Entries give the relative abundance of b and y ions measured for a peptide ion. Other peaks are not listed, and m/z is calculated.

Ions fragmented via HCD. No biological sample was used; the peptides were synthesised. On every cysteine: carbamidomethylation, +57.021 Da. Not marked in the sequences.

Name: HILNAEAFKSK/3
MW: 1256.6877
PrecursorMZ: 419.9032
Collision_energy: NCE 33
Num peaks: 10
147.1128 78 y1
234.1448 29 y2
251.1503 100 b2
362.2398 25 y3
364.2343 22 b3
478.2773 61 b4
509.3082 23 y4
549.3143 47 b5
580.3453 61 y5
678.3569 16 b6

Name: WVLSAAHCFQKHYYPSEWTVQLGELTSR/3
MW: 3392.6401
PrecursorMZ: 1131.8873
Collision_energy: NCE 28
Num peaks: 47
175.1190 11 y1
262.1510 5 y2
286.1550 73 b2
363.1987 6 y3
399.2391 12 b3
476.2827 14 y4
486.2711 5 b4
557.3082 6 b5
605.3253 6 y5
628.3453 7 b6
662.3468 40 y6
733.3615 7 b12^2
765.4042 13 b7
775.4308 30 y7
801.9097 21 y14^2
814.8932 33 b13^2
883.4414 19 y15^2
896.4249 61 b14^2
903.4894 36 y8
925.4349 7 b8
944.9512 8 b15^2
988.4672 6 b16^2
1002.5579 29 y9
1033.5026 15 y17^2
1052.9885 8 b17^2
1072.5033 7 b9
1097.5500 6 y18^2
1103.6055 35 y10
1146.0282 5 b18^2
1196.5520 6 b19^2
1200.5619 14 b10
1235.1135 3 y20^2
1246.0862 8 b20^2
1289.6848 27 y11
1315.1288 12 y21^2
1328.6569 16 b11
1383.6583 16 y22^2
1418.7274 11 y12
1454.6954 12 y24^2
1498.2114 18 y25^2
1505.7594 13 y13
1554.7534 24 y26^2
1602.8123 100 y14
1628.7791 6 b13
1765.8755 25 y15
1791.8424 4 b14
1928.9388 12 y16

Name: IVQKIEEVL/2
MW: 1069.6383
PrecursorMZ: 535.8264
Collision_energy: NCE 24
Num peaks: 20
132.1019 48 y1
213.1598 46 b2
231.1703 23 y2
341.2183 7 b3
356.2236 1 b6^2
360.2129 4 y3
420.7449 25 b7^2
429.7502 5 y7^2
469.3133 4 b4
470.2791 30 b8^2
479.2844 7 y8^2
489.2555 2 y4
582.3973 6 b5
602.3396 1 y5
711.4399 11 b6
730.4345 14 y6
840.4825 100 b7
858.4931 79 y7
939.5510 67 b8
957.5615 14 y8

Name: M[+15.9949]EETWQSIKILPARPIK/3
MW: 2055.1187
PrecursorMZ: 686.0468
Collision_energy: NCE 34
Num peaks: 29
147.1128 5 y1
260.1969 1 y2
277.0853 13 b2
341.2239 7 y6^2
357.2496 5 y3
397.7660 1 y7^2
406.1279 10 b3
507.1755 3 b4
513.3508 1 y4
518.3555 4 y9^2
584.3879 2 y5
618.4135 3 y11^2
631.8079 1 b10^2
681.4406 100 y6
682.4428 36 y12^2
693.2549 1 b5
775.4825 10 y13^2
794.5247 38 y7
821.3134 2 b6
826.0063 14 y14^2
890.5276 16 y15^2
907.6088 36 y8
908.3455 1 b7
955.0489 6 y16^2
1021.4295 2 b8
1035.7037 21 y9
1148.7877 5 y10
1235.8198 8 y11
1363.8784 3 y12

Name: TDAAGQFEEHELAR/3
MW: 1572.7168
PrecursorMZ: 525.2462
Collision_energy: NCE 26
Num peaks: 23
175.1190 2 y1
217.0819 42 b2
246.1561 2 y2
288.1190 20 b3
359.1561 3 b4
359.2401 3 y3
377.6957 1 y6^2
416.1776 1 b5
442.2170 2 y7^2
488.2827 3 y4
515.7513 13 y8^2
544.2361 1 b6
579.7805 4 y9^2
608.2913 76 y10^2
625.3416 6 y5
643.8098 59 y11^2
679.3284 100 y12^2
691.3046 1 b7
736.8419 23 y13^2
754.3842 5 y6
883.4268 6 y7
1030.4952 8 y8
1215.5753 1 y10

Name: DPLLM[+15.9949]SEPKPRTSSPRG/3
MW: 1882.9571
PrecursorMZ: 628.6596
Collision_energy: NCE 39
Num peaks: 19
213.0870 44 b2
326.1711 41 b3
329.1932 4 y3
416.2252 3 y4
429.2330 11 y8^2
439.2551 6 b4
493.2805 2 y9^2
503.2572 3 y5
541.8069 100 y10^2
586.2905 2 b5
604.3049 7 y6
606.3282 12 y11^2
640.8370 4 b11^2
649.8442 53 y12^2
691.3608 96 b12^2
723.3619 31 y13^2
779.9039 19 y14^2
836.4460 8 y15^2
857.4588 4 y8

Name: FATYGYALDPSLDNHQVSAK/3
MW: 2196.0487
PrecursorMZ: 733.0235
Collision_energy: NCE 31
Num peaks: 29
147.1128 9 y1
218.1499 7 y2
219.1128 6 b2
305.1819 24 y3
320.1605 72 b3
404.2504 8 y4
449.7225 2 y8^2
483.2238 3 b4
506.2645 3 y9^2
532.3090 8 y5
549.7805 4 y10^2
598.3069 100 y11^2
655.8204 25 y12^2
669.3679 7 y6
712.3624 16 y13^2
747.8810 22 y14^2
774.3457 2 b7
783.4108 12 y7
829.4127 9 y15^2
857.9234 23 y16^2
887.4298 1 b8
898.4377 12 y8
939.4550 10 y17^2
1011.5218 5 y9
1098.5538 7 y10
1195.6066 80 y11
1310.6335 28 y12
1423.7175 8 y13
1494.7546 5 y14

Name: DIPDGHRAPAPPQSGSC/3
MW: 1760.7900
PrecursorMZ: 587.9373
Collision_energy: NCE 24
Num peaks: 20
179.0485 74 y1
229.1183 16 b2
266.0805 26 y2
323.1020 7 y3
410.1340 11 y4
431.7119 2 b8^2
515.7569 10 b10^2
564.2667 6 y11^2
564.2833 6 b11^2
612.8096 3 b12^2
661.3069 4 y13^2
676.8389 29 b13^2
718.8204 2 y14^2
720.3549 13 b14^2
732.2981 12 y7
748.8657 31 b15^2
767.3468 100 y15^2
792.3817 56 b16^2
862.4166 2 b8
1030.5065 6 b10

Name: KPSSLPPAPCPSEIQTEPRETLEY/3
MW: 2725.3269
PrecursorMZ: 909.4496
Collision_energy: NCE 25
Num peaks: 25
182.0812 2 y1
226.1550 1 b2
311.1237 1 y2
438.2529 1 b9^2
454.2296 1 y7^2
513.3031 4 b5
518.2682 1 b10^2
674.8319 1 b13^2
731.3740 1 b14^2
778.4457 4 b8
795.4033 1 b15^2
810.3992 1 y6
845.9271 1 b16^2
846.4098 2 y14^2
907.4520 4 y7
910.4484 100 b17^2
974.9515 1 y16^2
1035.5292 2 b10
1036.4945 2 y8
1058.9965 1 y18^2
1107.5228 1 y19^2
1137.5422 2 y9
1208.6124 1 b22^2
1265.6008 1 y10
1273.1338 1 b23^2

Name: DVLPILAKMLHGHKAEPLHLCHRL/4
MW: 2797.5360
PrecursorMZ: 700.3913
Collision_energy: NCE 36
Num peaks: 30
132.1019 24 y1
215.1026 100 b2
328.1867 10 b3
418.2214 26 y6^2
504.2735 10 y12^3
523.2806 34 y13^3
523.2899 34 y8^2
585.2926 37 y4
650.3418 19 y16^3
687.3771 20 y11^2
693.0402 11 y17^3
698.3766 33 y5
701.0628 37 b19^3
716.7192 41 y18^3
754.4139 51 y19^3
755.9066 14 y12^2
784.4174 17 y13^2
792.1011 13 b21^3
792.1085 13 y20^3
824.4595 28 y21^3
835.4355 22 y6
852.9468 33 y14^2
909.4888 20 y15^2
975.0091 21 y16^2
1039.0565 21 y17^2
1045.5724 35 y8
1074.5751 30 y18^2
1131.1172 29 y19^2
1174.6150 12 y9
1245.6521 14 y10

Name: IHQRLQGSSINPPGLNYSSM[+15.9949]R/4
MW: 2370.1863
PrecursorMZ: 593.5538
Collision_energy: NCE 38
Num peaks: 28
175.1190 27 y1
251.1503 66 b2
330.1445 4 y5^2
379.2088 9 b3
388.7299 13 b6^2
409.1864 16 y3
417.2407 11 b7^2
460.7567 33 b8^2
504.2727 100 b9^2
520.7451 16 y9^2
535.3099 10 b4
560.8147 23 b10^2
569.2715 40 y10^2
617.8362 88 b11^2
648.3940 6 b5
659.2817 23 y5
666.3625 4 b12^2
743.3997 7 b14^2
773.3246 30 y6
776.4526 12 b6
862.4070 9 y16^2
886.4088 5 y7
920.5061 7 b8
943.4302 16 y8
1007.5381 21 b9
1040.4829 20 y9
1120.6222 12 b10
1234.6650 22 b11